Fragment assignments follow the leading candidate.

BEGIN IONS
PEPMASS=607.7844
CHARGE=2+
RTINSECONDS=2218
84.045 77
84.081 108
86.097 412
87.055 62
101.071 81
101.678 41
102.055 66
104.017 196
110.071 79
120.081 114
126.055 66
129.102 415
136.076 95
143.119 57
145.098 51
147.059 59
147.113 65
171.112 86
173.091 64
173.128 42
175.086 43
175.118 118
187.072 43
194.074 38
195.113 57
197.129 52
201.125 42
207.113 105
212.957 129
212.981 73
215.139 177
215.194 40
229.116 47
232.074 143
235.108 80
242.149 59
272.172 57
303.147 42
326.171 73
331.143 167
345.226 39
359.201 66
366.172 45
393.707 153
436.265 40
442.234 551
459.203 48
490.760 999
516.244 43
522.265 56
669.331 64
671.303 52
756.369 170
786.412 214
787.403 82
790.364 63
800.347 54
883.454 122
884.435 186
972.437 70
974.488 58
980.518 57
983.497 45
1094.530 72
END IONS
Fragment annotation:
175.118 y1
272.172 y2
359.201 y3
522.265 y4
669.331 y5
756.369 y6
884.435 y7
983.497 y8
232.074 b2
331.143 b3
459.203 b4
326.171 y5-H2O^2
147.059 a1
303.147 a3
84.045 imm. Q-NH3
101.071 imm. Q
120.081 imm. F
136.076 imm. Y
Proposed peptide: C[Propionamide]GVQSFYSPR 99%
Elemental formula: C53H79N15O16S
Precursor mass error: -0.6 ppm
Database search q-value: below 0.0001
Neutral mass: 1213.554 Da

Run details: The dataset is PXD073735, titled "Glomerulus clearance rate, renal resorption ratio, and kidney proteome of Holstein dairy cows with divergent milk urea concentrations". Organism: Bos taurus. Experimental condition: strain: German Holstein; material: kidney cortex and medulla; medium: total mixed ration, 15% crude protein. The peptides come from proteins digested with trypsin. Recorded on Q Exactive HF.